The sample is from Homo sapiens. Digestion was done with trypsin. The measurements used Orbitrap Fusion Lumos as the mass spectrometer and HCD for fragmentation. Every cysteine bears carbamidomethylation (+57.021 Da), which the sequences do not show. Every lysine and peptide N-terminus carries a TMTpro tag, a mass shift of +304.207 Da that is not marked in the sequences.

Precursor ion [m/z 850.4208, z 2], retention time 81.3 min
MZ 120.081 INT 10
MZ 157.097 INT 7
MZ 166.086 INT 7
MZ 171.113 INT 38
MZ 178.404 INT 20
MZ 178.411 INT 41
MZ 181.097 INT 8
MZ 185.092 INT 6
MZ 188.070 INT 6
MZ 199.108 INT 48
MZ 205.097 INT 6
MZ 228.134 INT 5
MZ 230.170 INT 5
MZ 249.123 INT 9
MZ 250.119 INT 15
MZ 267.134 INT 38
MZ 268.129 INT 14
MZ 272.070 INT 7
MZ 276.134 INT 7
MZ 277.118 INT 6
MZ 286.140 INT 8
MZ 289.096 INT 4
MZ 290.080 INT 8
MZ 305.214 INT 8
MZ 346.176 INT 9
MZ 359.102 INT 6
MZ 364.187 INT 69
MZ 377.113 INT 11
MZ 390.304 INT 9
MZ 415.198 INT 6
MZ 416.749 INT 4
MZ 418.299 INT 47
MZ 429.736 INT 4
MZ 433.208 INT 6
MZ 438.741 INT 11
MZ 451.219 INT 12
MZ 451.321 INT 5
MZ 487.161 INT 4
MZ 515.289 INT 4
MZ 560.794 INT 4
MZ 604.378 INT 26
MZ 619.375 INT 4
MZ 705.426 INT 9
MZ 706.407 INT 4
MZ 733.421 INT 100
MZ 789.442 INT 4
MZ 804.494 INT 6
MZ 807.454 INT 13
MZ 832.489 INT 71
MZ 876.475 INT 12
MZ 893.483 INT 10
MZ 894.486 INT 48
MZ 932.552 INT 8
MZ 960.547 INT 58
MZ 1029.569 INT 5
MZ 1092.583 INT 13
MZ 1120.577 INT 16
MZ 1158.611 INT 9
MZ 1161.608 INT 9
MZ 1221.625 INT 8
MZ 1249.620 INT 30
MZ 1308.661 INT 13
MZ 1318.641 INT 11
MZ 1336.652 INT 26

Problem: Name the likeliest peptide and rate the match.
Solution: LWEVQCESPTF (99%)

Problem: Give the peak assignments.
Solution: 733.421 (b3), 832.489 (b4), 364.187 (y3), 960.547 (b5), 199.108 (int(PT)), 418.299 (b1), 267.134 (y2), 171.113 (int(PT-CO)), 1249.620 (b7), 1336.652 (b8), 604.378 (b2), 1120.577 (b6), 268.129 (int(SPT-H2O)), 1092.583 (a6), 1308.661 (a8), 451.219 (y4), 1318.641 (b8-H2O), 377.113 (int(CES)), 120.081 (immonium F), 346.176 (y3-H2O), 390.304 (a1), 705.426 (a3), 249.123 (y2-H2O), 290.080 (int(CE)), 181.097 (int(PT-H2O)), 932.552 (a5), 1221.625 (a7), 286.140 (int(SPT)), 305.214 (intact tag), 157.097 (int(SP-CO)), 272.070 (int(CE-H2O)), 166.086 (y1), 804.494 (a4), 359.102 (int(CES-H2O)), 433.208 (y4-H2O), 185.092 (int(SP)), 415.198 (int(WEV)), 228.134 (int(VQ)), 289.096 (int(QC))

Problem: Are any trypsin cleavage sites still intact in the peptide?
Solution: Missed cleavages: none.

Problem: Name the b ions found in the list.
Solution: b1, b2, b3, b4, b5, b6, b7 and b8.